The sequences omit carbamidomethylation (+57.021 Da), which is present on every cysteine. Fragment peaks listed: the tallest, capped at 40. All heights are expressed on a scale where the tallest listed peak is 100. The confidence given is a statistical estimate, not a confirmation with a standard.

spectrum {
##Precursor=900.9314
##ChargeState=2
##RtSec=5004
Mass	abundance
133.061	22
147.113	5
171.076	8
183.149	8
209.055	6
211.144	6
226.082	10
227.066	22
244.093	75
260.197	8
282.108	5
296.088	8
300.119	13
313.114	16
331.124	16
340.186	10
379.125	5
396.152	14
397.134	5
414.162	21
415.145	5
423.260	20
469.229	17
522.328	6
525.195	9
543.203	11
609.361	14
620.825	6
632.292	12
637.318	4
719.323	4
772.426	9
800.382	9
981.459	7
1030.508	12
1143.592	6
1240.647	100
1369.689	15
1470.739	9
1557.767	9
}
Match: DQSTEPLEEYSVYLK (very strong)
Modified residues: none
Elemental formula: C80H121N17O30
Intensity explained: 80%
Bonds covered: 12 of 14
From protein: Dolichyl-diphosphooligosaccharide--protein glycosyltransferase subunit WBP1 (WBP1, P33767)
Precursor neutral mass: 1799.848 Da
Matched peaks: y1 147.113, y2 260.197, y3 423.260, y4 522.328, y5 609.361, y6 772.426, y8 1030.508, y9 1143.592, y10 1240.647, y10++ 620.825, y11 1369.689, y12 1470.739, y13 1557.767, b2 244.093, b3 331.124, b2-H2O 226.082, b2-NH3 227.066, b3-H2O 313.114, b4-H2O 414.162, b4-NH3 415.145, b5-H2O 543.203, internal PL-CO 183.149, internal PL 211.144, internal EPL 340.186, internal EPLE 469.229, internal PLEEY 632.292, internal PLEEYS 719.323

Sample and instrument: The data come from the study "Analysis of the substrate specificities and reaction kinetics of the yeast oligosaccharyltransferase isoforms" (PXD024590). Derived from Saccharomyces cerevisiae. Recorded for this sample: strain: BY4742 derivative; material: purified oligosaccharyltransferase complex; genotype: OST3 complex only (ost6 deletion, OST3 overexpression, OST4-1D4 tag); extract: tryptic peptides, EndoH deglycosylated. Digestion enzyme: trypsin. Peptides were fragmented with HCD and the spectra were recorded on Q Exactive.